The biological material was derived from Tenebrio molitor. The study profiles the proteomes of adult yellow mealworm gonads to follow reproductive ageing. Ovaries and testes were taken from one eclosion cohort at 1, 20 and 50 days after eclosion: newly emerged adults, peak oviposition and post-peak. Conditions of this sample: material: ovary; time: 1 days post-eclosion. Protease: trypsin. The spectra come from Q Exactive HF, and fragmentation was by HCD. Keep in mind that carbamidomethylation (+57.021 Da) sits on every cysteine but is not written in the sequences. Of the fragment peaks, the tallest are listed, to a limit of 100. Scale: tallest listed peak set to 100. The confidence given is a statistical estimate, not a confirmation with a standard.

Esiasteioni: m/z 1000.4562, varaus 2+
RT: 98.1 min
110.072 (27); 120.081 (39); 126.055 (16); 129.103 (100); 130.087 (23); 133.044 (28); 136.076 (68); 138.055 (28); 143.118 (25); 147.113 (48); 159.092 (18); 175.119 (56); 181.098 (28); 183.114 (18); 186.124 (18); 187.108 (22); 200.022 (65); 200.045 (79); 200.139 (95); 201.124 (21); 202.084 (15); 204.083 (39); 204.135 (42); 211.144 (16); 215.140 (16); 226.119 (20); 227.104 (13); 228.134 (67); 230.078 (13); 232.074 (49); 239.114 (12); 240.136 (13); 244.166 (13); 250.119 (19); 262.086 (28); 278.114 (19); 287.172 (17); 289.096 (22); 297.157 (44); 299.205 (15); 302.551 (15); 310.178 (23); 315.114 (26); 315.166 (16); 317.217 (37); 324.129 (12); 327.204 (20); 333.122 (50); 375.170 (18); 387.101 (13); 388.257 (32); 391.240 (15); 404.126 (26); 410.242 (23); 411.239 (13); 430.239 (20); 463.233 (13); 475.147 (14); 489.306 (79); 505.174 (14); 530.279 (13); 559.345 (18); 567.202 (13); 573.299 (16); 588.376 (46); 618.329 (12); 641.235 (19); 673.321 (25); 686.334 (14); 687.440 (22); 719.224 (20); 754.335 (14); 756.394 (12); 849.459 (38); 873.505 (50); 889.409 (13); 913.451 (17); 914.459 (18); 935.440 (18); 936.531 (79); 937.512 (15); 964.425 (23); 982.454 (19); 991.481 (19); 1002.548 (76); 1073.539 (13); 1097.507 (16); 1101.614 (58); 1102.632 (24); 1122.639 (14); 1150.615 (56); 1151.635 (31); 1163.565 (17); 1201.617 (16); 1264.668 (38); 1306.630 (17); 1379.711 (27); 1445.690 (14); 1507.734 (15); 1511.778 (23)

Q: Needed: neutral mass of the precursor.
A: Evaluating 2 × (m/z − 1.00728) gives 1998.898 Da.

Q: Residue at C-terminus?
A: K = lysine.

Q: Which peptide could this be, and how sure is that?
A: CATCQDYVEGEVVTALGK
How sure: secure

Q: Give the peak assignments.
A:
ion	m/z
y1-H2O	129.10
y1-NH3	130.09
a1	133.04
imm Y	136.08
y1	147.11
y2-H2O	186.12
y2-NH3	187.11
a2	204.08
y2	204.14
b2	232.07
y3-H2O	299.21
b3-H2O	315.11
y3	317.22
b3	333.12
y4	388.26
int(CQD)	404.13
b4-H2O	475.15
y5	489.31
int(TCQD)	505.17
y6	588.38
y7	687.44
b6-NH3	719.22
y9	873.51
y10	1002.55
y11	1101.61
y12	1264.67
y13	1379.71

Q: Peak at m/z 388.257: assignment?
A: m/z 388.257 is due to y4, that is, the last 4 residues (ALGK), charge 1+.

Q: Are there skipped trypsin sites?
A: It has none.